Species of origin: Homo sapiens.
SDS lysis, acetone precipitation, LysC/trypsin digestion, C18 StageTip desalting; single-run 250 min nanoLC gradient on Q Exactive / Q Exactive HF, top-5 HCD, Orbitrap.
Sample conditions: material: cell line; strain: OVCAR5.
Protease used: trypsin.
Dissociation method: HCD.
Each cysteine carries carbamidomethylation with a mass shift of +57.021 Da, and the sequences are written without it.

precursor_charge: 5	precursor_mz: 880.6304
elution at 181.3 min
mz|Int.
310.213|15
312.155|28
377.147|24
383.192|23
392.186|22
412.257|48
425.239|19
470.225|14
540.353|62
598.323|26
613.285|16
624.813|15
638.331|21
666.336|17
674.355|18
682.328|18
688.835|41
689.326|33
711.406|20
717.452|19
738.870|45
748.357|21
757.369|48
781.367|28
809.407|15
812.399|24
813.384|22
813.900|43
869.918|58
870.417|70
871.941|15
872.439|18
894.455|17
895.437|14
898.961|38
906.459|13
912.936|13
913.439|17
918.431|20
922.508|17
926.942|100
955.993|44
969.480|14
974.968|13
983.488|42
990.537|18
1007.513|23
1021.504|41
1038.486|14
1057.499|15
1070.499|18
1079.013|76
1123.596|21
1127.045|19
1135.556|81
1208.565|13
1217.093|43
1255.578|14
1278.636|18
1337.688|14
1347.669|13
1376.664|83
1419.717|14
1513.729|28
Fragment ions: 412.257 y4 | 540.353 y5 +K | 1376.664 y12 | 688.835 y12²⁺ | 1513.729 y13 +H | 757.369 y13²⁺ | 813.900 y14²⁺ +I | 898.961 y16²⁺ +GI | 955.993 y17²⁺ +N | 1021.504 y18²⁺ +M | 1079.013 y19²⁺ +D | 1135.556 y20²⁺ +L | 1217.093 y21²⁺ +Y | 310.213 b3 +IPV | 425.239 b4 +D | 711.406 b7 +ASK | 922.508 b9 +PN | 624.813 b12²⁺ +PND | 1347.669 b13 +V | 674.355 b13²⁺ | 738.870 b14²⁺ +E | 812.399 b15²⁺ +F | 869.918 b16²⁺ +D | 926.942 b17²⁺ +N | 983.488 b18²⁺ +L | 748.357 y13-H2O²⁺ | 1070.499 y19-NH3²⁺ | 1127.045 y20-NH3²⁺ | 1208.565 y21-NH3²⁺ | 918.431 b17-NH3²⁺ | 974.968 b18-NH3²⁺ | 312.155 internal-PVD | 377.147 internal-FDN | 383.192 internal-PVDA | 470.225 internal-PEDK | 598.323 internal-PVDASK | 870.417 b16²⁺ M+1
Proposed sequence: IPVDASKPNPNDVEFDNLYLDMNGIIHPCTHPEDKPAPK isolated at M+1 (90%)
Chemical formula: C194H297N51O62S2 | Share of listed intensity explained: 74% | Protein match: 5'-3' exoribonuclease 2 (XRN2, Q9H0D6) | Species: Homo sapiens | Order not fixed by the main ion series: I1-V3, A5-K7, P8-N9, P10-D12, G24-I25, P28-D34, P36-K39